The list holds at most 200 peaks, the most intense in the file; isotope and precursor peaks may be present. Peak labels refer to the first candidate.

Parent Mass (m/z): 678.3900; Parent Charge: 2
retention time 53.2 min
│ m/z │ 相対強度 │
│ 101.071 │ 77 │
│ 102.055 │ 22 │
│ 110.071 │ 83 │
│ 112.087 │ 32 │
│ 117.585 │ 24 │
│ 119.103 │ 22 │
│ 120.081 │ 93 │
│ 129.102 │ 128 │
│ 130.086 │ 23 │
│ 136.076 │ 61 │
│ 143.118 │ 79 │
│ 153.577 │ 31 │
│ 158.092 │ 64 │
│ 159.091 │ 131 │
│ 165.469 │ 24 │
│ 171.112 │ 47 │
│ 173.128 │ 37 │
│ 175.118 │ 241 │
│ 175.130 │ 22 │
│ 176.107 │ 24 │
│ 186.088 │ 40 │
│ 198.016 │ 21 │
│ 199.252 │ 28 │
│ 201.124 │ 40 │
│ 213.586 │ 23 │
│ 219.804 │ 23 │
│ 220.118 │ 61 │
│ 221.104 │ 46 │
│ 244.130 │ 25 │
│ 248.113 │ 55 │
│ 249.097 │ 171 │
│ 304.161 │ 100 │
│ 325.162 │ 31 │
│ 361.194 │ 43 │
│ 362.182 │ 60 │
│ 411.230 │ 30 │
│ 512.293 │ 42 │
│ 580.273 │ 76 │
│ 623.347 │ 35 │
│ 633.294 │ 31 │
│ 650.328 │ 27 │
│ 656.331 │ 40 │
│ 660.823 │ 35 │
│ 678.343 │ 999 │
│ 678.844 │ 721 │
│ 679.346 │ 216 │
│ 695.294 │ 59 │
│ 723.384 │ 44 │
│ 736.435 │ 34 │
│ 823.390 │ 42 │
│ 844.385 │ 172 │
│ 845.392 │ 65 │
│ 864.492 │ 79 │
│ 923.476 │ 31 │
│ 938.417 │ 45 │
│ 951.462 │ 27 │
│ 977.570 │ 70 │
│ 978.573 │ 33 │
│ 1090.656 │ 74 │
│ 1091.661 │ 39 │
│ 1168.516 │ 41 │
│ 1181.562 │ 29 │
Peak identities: 175.118 y1 +R; 623.347 y5; 736.435 y6 +L; 864.492 y7 +Q; 977.570 y8 +I; 1090.656 y9 +L; 158.092 y1-NH3; 248.113 b2-H2O; 249.097 b2-NH3; 361.194 b3-H2O; 362.182 b3-NH3; 101.071 a1; 110.071 imm(H); 112.087 imm(R-NH3); 136.076 imm(Y); 978.573 y8 13C; 1091.661 y9 13C
Candidate peptides:
* QHLIQLYIATR: 0.99
Mods: none
Elemental formula: C62H102N18O16
Monoisotopic mass: 1354.7721 Da
Mass error: -4.9 ppm
Backbone bonds with an ion: 6 of 10
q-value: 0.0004
Taxon: Nitrospira moscoviensis
Neutral mass: 1354.765 Da
Stretches of unproven order: Q1-H2, Y7-T10

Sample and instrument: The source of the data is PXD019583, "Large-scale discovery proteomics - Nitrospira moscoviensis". Species sampled: Nitrospira moscoviensis. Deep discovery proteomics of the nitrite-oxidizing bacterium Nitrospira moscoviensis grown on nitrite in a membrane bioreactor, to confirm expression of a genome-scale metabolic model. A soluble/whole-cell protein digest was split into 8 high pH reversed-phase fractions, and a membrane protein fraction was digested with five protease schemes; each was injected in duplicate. Conditions of this sample: run type: fraction series; strain: M-1; genome: NZ_CP011801.1; material: cells; medium: NOB mineral salts medium with nitrite; setting: membrane bioreactor, steady state; extract: soluble protein fraction, high pH reversed-phase fractionated; fraction: high pH fraction 8. Protease for the digest: trypsin. The instrument in this experiment was Q Exactive.